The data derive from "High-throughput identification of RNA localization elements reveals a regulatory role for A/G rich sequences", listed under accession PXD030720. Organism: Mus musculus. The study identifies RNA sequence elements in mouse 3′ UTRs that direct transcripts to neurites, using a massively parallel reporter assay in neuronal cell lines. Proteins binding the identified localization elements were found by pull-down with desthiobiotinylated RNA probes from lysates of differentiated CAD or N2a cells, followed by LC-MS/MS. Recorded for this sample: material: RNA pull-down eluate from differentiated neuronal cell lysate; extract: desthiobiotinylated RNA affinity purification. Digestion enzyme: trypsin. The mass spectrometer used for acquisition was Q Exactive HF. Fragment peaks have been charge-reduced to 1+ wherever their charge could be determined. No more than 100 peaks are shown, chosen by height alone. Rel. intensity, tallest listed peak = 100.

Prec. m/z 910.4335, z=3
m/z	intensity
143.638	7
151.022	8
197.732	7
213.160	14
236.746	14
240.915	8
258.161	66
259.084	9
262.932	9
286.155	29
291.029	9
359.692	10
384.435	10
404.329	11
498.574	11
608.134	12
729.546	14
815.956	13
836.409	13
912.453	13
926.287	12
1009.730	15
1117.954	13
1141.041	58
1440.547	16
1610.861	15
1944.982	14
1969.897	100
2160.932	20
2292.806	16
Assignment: WVYPLTPEVNFTDSTTQSYTHSR
How sure: 60%
Could also be: anything else, 40%
Peaks accounted for: a2 (258.161) | b2 (286.155) | y20 2+ (1141.041) | y17 (1969.897)